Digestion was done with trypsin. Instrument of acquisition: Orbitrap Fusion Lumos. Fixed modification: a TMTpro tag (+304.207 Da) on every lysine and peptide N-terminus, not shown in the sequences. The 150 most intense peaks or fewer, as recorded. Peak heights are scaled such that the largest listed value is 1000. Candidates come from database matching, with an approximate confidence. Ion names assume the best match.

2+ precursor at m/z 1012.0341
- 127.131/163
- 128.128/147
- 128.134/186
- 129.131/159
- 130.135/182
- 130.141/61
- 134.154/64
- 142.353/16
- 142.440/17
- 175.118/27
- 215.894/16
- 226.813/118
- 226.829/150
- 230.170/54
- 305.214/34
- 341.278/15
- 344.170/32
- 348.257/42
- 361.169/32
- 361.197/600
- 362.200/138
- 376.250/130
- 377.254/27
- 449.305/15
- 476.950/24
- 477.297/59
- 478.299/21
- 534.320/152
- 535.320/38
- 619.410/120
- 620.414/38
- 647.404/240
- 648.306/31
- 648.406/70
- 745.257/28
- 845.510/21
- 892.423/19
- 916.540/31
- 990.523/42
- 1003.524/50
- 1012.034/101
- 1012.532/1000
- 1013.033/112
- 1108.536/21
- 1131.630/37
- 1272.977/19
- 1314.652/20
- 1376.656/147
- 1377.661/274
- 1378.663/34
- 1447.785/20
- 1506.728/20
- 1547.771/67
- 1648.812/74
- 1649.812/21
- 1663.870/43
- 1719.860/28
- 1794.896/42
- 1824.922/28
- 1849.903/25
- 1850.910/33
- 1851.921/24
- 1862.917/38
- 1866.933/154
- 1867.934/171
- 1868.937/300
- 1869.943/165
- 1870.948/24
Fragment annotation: reporter ion at 127.131 | reporter ion at 128.128 | reporter ion at 128.134 | reporter ion at 129.131 | reporter ion at 130.135 | reporter ion at 130.141 | reporter ion at 134.154 | y1+ at 175.118 | whole tag at 305.214 | y2-NH3+ at 344.170 | a1+ at 348.257 | y2+ at 361.197 | y2+ isotope at 362.200 | b1+ at 376.250 | b1+ isotope at 377.254 | a2+ at 449.305 | b2+ at 477.297 | b2+ isotope at 478.299 | b3+ at 534.320 | b3+ isotope at 535.320 | a4+ at 619.410 | a4+ isotope at 620.414 | b4+ at 647.404 | y5+ at 648.306 | b4+ isotope at 648.406 | b6+ at 845.510 | b7+ at 916.540 | p-NH3++ at 1003.524 | p++ at 1012.034 | b9+ at 1131.630 | y12+ at 1376.656
Leading candidate: ATGLPTATNMIATDWR 99%
Modifications: only the fixed ones
Chemical formula: C82[13C]7H144N22[15N]2O27S
Calculated mass: 2022.0529 Da
Precursor mass error: +0.4 ppm
Share of listed intensity explained: 49%
Cleavages seen: 10 of 15
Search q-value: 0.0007